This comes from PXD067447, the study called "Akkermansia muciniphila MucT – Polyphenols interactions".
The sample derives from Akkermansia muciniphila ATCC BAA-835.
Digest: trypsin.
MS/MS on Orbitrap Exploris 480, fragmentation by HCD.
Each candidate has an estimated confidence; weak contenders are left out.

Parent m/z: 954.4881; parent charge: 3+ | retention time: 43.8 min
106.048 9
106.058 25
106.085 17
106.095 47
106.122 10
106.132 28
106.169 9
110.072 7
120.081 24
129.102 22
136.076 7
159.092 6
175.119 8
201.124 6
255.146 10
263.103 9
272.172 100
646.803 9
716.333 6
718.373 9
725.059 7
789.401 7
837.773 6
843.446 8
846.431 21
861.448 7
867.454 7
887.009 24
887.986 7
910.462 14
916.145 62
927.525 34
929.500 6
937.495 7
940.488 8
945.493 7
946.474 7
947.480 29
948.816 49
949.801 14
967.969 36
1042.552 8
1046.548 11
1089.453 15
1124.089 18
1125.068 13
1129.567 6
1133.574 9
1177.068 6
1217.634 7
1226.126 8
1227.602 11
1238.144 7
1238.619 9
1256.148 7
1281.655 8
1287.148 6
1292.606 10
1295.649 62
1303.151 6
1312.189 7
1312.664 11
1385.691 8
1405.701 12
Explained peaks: 175.12 -> y1, 272.17 -> y2, 927.53 -> y9, 1042.55 -> y10, 887.01 -> y16++, 843.45 -> y22+++, 916.15 -> y24+++, 263.10 -> b2, 1089.45 -> b9, 716.33 -> b12++, 910.46 -> b15++, 967.97 -> b16++, 1295.65 -> b23++, 255.15 -> y2-NH3, 1256.15 -> y22-NH3++, 1287.15 -> b23-NH3++, 948.82 -> precursor-NH3+++, 201.12 -> internal SL, 120.08 -> F immonium
Interpretation: DFAPEEERDSVRLFKDAASLLAEPR (90%)
Mods: none
Molecular formula: C125H197N35O42
Calculated mass: 2860.4355 Da
Mass error: +2.4 ppm
Explained intensity: 49%
Backbone bonds with an ion: 9 of 24
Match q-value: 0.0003
Protein: Oxidoreductase domain protein (Amuc_2166, B2UPU5)
Position in protein: 50-74
Organism: Akkermansia muciniphila
Precursor neutral mass: 2860.442 Da
Order not shown by the fragments: P4-D9, S10-R12, L13-K15, A17-E23